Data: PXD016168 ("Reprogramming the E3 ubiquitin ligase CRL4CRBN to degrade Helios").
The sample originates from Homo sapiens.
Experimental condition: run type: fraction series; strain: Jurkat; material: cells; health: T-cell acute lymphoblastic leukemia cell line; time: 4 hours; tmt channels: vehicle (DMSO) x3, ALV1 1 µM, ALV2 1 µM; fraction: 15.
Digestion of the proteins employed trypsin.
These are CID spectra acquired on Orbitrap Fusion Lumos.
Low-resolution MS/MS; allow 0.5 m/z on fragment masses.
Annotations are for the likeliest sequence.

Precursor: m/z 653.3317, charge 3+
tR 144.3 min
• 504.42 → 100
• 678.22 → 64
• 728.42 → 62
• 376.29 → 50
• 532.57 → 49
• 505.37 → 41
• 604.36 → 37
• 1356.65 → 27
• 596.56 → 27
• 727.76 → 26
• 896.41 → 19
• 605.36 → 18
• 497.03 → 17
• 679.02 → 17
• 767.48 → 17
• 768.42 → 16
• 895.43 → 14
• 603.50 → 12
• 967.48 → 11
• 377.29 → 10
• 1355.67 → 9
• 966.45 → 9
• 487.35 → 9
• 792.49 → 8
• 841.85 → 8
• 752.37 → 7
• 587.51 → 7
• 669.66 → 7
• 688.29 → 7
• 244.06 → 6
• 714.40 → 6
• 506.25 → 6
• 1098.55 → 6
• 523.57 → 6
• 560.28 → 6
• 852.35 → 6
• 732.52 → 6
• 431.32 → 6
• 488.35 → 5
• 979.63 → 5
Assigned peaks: y1 376.29 | y1 13C 377.29 | y5^2 431.32 | y2-NH3 or b4-H2O 487.35 | y6^2 497.03 | y2 504.42 | y7-H2O^2 523.57 | y7^2 532.57 | y8-H2O^2 587.51 | y8^2 596.56 | y3 603.50 | b5 604.36 | b5 13C 605.36 | y9^2 or b11^2 678.22 | y10^2 or b12^2 727.76 | y4 732.52 | b6 767.48 | y12^2 841.85 | b7 895.43 | b8 966.45 | b11 1355.67
ID: FEEVVYQAMEEVQK[TMT6plex]
Assignment confidence: 0.99
Competing matches: -
Modifications: a TMT 6/10/11-plex tag on K14
Formula: C85[13C]4H137N18[15N]O28S
Precursor error: +1.4 ppm
Share of listed intensity explained: 65%
Backbone bonds with an ion: 10 of 13
Measured neutral mass: 1956.973 Da